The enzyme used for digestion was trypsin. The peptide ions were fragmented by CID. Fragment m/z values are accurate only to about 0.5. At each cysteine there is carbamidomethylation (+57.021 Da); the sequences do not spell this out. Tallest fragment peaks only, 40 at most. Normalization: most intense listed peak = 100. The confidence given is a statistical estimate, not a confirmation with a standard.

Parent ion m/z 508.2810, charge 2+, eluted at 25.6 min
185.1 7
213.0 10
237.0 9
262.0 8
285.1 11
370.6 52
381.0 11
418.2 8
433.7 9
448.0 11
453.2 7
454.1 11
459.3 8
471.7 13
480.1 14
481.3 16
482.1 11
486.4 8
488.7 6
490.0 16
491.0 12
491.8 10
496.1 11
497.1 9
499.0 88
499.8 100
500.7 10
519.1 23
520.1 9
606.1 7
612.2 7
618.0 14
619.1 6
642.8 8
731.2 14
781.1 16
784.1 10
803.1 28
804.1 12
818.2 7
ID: QGVIVAADSR, 99%
Modifications: none
Elemental formula: C42H74N14O15
Calculated monoisotopic mass: 1014.5458 Da
Precursor neutral mass: 1014.547 Da
Fragment matches: 262.0 [y2] | 285.1 [b3] | 381.0 [b4-NH3] | 448.0 [y4] | 480.1 [b5-NH3] | 499.0 [precursor-H2O++] | 519.1 [y5] | 520.1 [y5 13C] | 618.0 [y6] | 619.1 [y6 13C] | 731.2 [y7]